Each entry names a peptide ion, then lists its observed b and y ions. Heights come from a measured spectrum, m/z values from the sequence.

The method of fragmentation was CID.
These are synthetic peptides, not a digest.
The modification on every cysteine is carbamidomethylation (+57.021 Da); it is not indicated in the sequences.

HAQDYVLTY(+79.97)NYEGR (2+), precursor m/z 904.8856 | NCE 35
mass=337.162, height=40 [b3];
mass=361.183, height=30 [y3];
mass=414.206, height=20 [b7^2];
mass=452.189, height=180 [b4];
mass=524.246, height=70 [y4];
mass=548.229, height=30 [y8^2];
mass=586.245, height=60 [b9^2];
mass=597.763, height=60 [y9^2];
mass=615.252, height=180 [b5];
mass=638.289, height=120 [y5];
mass=643.266, height=40 [b10^2];
mass=714.321, height=600 [b6];
mass=724.798, height=30 [b11^2];
mass=736.808, height=20 [y11^2];
mass=789.319, height=70 [b12^2];
mass=800.838, height=70 [y12^2];
mass=817.830, height=120 [b13^2];
mass=827.405, height=400 [b7];
mass=836.356, height=90 [y13^2];
mass=881.319, height=450 [y6];
mass=928.452, height=130 [b8];
mass=982.367, height=560 [y7];
mass=1095.451, height=1000 [y8];
mass=1171.482, height=80 [b9];
mass=1194.519, height=430 [y9];
mass=1285.525, height=50 [b10];
mass=1357.582, height=430 [y10];
mass=1448.588, height=50 [b11];
mass=1472.609, height=260 [y11];
mass=1577.631, height=100 [b12];
mass=1600.668, height=70 [y12];
mass=1634.652, height=40 [b13];
mass=1671.705, height=50 [y13]

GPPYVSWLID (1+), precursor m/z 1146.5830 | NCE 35
mass=415.198, height=20 [b4];
mass=514.266, height=160 [b5];
mass=601.298, height=50 [b6];
mass=633.324, height=10 [y5];
mass=787.377, height=200 [b7];
mass=900.461, height=690 [b8];
mass=992.509, height=30 [y8];
mass=1013.545, height=1000 [b9]

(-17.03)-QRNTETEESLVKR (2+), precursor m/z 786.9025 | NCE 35
mass=268.140, height=110 [b2];
mass=303.214, height=60 [y2];
mass=366.224, height=20 [y6^2];
mass=382.183, height=80 [b3];
mass=402.282, height=50 [y3];
mass=421.686, height=20 [b7^2];
mass=430.745, height=10 [y7^2];
mass=481.269, height=10 [y8^2];
mass=483.231, height=50 [b4];
mass=515.366, height=70 [y4];
mass=545.791, height=10 [y9^2];
mass=586.265, height=10 [b10^2];
mass=596.314, height=20 [y10^2];
mass=602.398, height=490 [y5];
mass=612.274, height=290 [b5];
mass=635.799, height=30 [b11^2];
mass=653.336, height=40 [y11^2];
mass=699.847, height=20 [b12^2];
mass=713.321, height=130 [b6];
mass=731.441, height=410 [y6];
mass=842.364, height=350 [b7];
mass=860.484, height=130 [y7];
mass=961.531, height=530 [y8];
mass=971.406, height=380 [b8];
mass=1058.438, height=70 [b9];
mass=1090.574, height=100 [y9];
mass=1171.523, height=150 [b10];
mass=1191.622, height=160 [y10];
mass=1270.591, height=240 [b11];
mass=1305.664, height=220 [y11];
mass=1398.686, height=1000 [b12]